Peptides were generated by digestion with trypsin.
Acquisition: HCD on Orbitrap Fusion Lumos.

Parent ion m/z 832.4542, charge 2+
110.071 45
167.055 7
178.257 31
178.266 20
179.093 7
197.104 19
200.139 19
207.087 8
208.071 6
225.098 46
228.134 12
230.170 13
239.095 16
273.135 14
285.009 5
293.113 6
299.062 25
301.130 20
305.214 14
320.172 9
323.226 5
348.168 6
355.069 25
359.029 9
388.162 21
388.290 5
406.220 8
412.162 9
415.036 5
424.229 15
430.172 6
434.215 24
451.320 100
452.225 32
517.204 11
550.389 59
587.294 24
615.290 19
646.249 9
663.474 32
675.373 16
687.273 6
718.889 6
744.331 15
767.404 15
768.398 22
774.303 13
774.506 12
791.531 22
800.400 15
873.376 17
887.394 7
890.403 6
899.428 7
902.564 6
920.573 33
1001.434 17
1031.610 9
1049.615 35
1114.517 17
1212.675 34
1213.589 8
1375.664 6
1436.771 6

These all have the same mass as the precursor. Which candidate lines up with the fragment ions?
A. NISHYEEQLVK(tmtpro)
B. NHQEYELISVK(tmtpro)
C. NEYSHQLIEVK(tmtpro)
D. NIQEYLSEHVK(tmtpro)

Answer: A
Matched b and y ion counts: 18 for A, 4 for B, 4 for C and 7 for D.

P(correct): 0.99
Fragment ions:
- Imm-H, 110.071
- int SH-CO, 197.104
- a2, 200.139
- int SH-H2O, 207.087
- int SH, 225.098
- b2, 228.134
- int HY-CO, 273.135
- int YE, 293.113
- int HY, 301.130
- cleaved tag, 305.214
- int SHY, 388.162
- int HYE-H2O, 412.162
- a4, 424.229
- int HYE, 430.172
- b4-H2O, 434.215
- y1, 451.320
- b4, 452.225
- int SHYE, 517.204
- y2, 550.389
- a5, 587.294
- b5, 615.290
- y3, 663.474
- y8++, 675.373
- y9++, 718.889
- b6, 744.331
- y4-NH3, 774.506
- y4, 791.531
- b7, 873.376
- y5-H2O, 902.564
- y5, 920.573
- b8, 1001.434
- y6-H2O, 1031.610
- y6, 1049.615
- b9, 1114.517
- y7, 1212.675
- b10, 1213.589
- y9, 1436.771